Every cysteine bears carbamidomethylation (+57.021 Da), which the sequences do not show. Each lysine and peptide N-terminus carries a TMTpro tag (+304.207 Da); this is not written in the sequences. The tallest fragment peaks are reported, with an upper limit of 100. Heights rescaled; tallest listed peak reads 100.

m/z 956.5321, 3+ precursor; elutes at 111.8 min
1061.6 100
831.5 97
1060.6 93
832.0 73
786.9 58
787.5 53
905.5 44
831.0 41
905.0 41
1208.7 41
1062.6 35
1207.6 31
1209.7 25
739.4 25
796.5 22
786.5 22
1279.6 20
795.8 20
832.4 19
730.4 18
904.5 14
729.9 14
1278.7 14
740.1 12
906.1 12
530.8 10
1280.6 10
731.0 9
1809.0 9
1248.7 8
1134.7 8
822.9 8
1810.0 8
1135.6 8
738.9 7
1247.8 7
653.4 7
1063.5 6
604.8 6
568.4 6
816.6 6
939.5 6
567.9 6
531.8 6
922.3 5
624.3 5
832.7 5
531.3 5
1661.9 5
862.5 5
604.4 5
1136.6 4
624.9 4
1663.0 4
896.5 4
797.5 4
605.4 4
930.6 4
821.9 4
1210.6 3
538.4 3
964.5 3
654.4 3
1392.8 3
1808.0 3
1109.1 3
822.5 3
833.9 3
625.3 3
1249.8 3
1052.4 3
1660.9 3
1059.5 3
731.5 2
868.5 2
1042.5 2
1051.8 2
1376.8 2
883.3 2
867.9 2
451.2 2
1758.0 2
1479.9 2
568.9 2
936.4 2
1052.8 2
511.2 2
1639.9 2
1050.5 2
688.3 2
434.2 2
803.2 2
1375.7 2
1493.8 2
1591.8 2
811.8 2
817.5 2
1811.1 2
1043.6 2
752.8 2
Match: YINTPAGIIQTLAFPFYDSK
Confidence: strong, 90%
Competing matches: none close
Elemental formula: C124[13C]14H209N25[15N]4O36 | Calculated mass: 2866.5766 Da | Mass error: -0.7 ppm | Backbone bonds with an ion: 12 of 19 | Protein match: Oligopeptide ABC transporter, periplasmic oligopeptide-binding protein OppA (KY5_5224, A0A291QF59) | Order not fixed by the main ion series: Y1-T4, P5-A6, G7-I8, Q10-T11, P15-F16
Peaks accounted for: 451.2 y1; 530.8 y6 2+; 538.4 y2; 604.4 y7 2+; 653.4 y3; 654.4 y3 isotope; 729.9 b11-H2O 2+; 739.4 b11 2+; 786.5 b12-H2O 2+; 795.8 b12 2+; 796.5 b4; 797.5 b4 isotope; 816.6 y4; 817.5 y4 isotope; 831.0 b13 2+; 904.5 b14 2+; 964.5 b6; 1042.5 y6-H2O; 1043.6 y6-H2O isotope; 1060.6 y6; 1134.7 b8; 1207.6 y7; 1247.8 b9; 1278.7 y8; 1660.9 b13; 1808.0 b14

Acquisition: Sample species: Streptomyces formicae. Conditions of this sample: material: whole-cell biomass; medium: SFM agar; time: 5 days growth. The peptides come from proteins digested with trypsin. The fragmentation method was CID, and the measurements were made on Orbitrap Eclipse. MS2 resolution: low (0.5 m/z tolerance).